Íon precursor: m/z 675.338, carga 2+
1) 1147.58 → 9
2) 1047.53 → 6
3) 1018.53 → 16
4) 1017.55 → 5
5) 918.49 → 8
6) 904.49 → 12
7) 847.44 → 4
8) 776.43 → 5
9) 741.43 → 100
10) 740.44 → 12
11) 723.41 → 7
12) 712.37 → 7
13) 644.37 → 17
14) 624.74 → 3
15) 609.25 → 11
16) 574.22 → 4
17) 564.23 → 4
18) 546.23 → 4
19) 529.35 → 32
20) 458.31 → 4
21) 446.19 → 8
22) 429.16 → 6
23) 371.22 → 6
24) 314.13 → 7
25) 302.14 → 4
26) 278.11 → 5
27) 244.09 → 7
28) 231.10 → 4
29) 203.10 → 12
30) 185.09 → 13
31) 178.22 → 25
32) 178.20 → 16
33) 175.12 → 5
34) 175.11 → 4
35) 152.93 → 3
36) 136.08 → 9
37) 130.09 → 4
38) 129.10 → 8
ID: TTENYPN[Deamidated]AGLIR, confident
Calculated mass: 1348.6623 Da | Share of listed intensity explained: 69% | Backbone bonds with an ion: 8 of 11 | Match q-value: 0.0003 | Species: Macaca mulatta | Observed mass: 1348.661 Da
Fragment matches: 136.08 = Imm-Y; 175.11 = a2; 175.12 = y1; 185.09 = b2-H2O; 203.10 = b2; 231.10 = internal TE; 244.09 = internal EN; 278.11 = internal NY; 314.13 = b3-H2O; 371.22 = y7++; 429.16 = b4-NH3; 446.19 = b4; 458.31 = y4; 529.35 = y5; 609.25 = b5; 644.37 = y6; 741.43 = y7; 904.49 = y8; 1018.53 = y9; 1147.58 = y10

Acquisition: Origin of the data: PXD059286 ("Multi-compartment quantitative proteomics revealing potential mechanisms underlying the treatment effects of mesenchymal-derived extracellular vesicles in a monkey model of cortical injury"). The sample derives from Macaca mulatta. Peptides were produced with trypsin as the protease. The measurements used Orbitrap Fusion Lumos as the mass spectrometer and HCD for fragmentation.